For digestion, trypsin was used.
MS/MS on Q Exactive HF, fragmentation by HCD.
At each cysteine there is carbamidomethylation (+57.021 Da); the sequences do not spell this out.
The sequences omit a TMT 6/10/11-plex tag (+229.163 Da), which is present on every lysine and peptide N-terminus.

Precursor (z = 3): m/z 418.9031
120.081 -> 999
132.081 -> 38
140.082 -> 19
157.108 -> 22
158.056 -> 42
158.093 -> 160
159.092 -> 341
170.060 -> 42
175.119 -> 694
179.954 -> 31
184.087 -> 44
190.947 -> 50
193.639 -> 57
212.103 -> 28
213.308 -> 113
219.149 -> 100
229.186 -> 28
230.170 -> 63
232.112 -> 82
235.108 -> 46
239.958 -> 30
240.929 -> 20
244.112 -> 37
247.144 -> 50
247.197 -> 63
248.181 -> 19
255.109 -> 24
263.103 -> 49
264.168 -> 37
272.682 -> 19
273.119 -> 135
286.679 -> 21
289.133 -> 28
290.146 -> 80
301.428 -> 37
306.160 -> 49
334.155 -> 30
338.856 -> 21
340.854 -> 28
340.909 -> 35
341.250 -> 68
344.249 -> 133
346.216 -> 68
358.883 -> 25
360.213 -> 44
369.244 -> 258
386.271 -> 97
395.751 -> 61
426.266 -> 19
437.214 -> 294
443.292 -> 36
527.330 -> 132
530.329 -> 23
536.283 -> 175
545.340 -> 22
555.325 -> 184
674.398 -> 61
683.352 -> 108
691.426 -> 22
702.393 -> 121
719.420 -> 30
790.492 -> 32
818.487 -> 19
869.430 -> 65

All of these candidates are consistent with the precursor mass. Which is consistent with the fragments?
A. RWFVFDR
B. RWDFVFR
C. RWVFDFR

A. Per candidate, the matched b and y ions number 12 for A, 6 for B and 8 for C.

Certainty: 0.99
Identified fragments: 120.081 immonium F; 157.108 y1-H2O; 158.093 y1-NH3; 159.092 immonium W; 175.119 y1; 193.639 b1++; 219.149 internal-FV-CO; 230.170 cleaved tag; 235.108 internal-FD-CO; 247.144 internal-FV; 263.103 internal-FD; 273.119 y2-NH3; 286.679 b2++; 290.146 y2; 306.160 internal-WF-CO; 334.155 internal-WF; 360.213 b3++; 386.271 b1; 437.214 y3; 536.283 y4; 555.325 b2-NH3; 683.352 y5; 691.426 a3; 702.393 b3-NH3; 719.420 b3; 790.492 a4; 818.487 b4; 869.430 y6